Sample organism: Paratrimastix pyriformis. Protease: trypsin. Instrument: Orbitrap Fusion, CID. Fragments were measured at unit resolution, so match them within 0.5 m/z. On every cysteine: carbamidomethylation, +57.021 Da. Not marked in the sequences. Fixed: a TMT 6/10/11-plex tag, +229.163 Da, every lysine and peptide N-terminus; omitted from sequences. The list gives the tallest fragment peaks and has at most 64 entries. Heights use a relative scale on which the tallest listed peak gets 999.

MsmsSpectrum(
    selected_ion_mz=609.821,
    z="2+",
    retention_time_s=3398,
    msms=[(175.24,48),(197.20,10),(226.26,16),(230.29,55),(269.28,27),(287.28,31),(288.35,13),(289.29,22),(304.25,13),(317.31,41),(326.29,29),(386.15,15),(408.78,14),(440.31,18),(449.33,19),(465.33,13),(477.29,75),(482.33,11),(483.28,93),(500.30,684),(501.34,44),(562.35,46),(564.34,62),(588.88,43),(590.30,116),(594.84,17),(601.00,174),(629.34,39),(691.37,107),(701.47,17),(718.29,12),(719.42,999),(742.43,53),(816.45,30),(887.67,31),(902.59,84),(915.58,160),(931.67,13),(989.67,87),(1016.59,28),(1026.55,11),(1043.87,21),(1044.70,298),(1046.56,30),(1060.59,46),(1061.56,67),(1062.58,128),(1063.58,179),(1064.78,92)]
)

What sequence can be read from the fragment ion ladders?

The precursor at m/z 609.821, charge 2+, has a neutral mass of 1217.627 Da.

y series, read from the C-terminus, beginning at water plus a proton (19.018):
y1 175.24: +156.22 = R
y2 304.25: +129.01 = E
y4 500.30: +196.05 = a gap that may be P + V (this step gives no order)
y5 629.34: +129.04 = E
y6 742.43: +113.09 = L/I
y7 902.59: +160.16 = C(+57.02)
Beyond the last y ion, up to the whole peptide (MH+): 316.04 = S with the terminal +229.16

The b ladder begins at 1.007 (a proton) and is read from the N-terminus:
b1 317.31: +316.30 = S with the terminal +229.16
b2 477.29: +159.98 = C(+57.02)
b3 590.30: +113.01 = L/I
b4 719.42: +129.12 = E
b5 816.45: +97.03 = P
b6 915.58: +99.13 = V
b7 1044.70: +129.12 = E
Remaining mass between the last b ion and MH+ - H2O: 155.92 = R

The peptide matched here is SCLEPVER; its mass is calculated as 1217.628 Da. Note that the steps do not separate L from I.

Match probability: 99%
Annotation: {"175.24": "y1", "304.25": "y2", "500.30": "y4", "629.34": "y5", "742.43": "y6", "902.59": "y7", "317.31": "b1", "477.29": "b2", "590.30": "b3", "719.42": "b4", "816.45": "b5", "915.58": "b6", "1044.70": "b7", "287.28": "y2-17", "482.33": "y4-18", "483.28": "y4-17", "1026.55": "b7-18", "289.29": "a1", "449.33": "a2", "562.35": "a3", "691.37": "a4", "1016.59": "a7", "601.00": "parent-18^2", "501.34": "y4 13C"}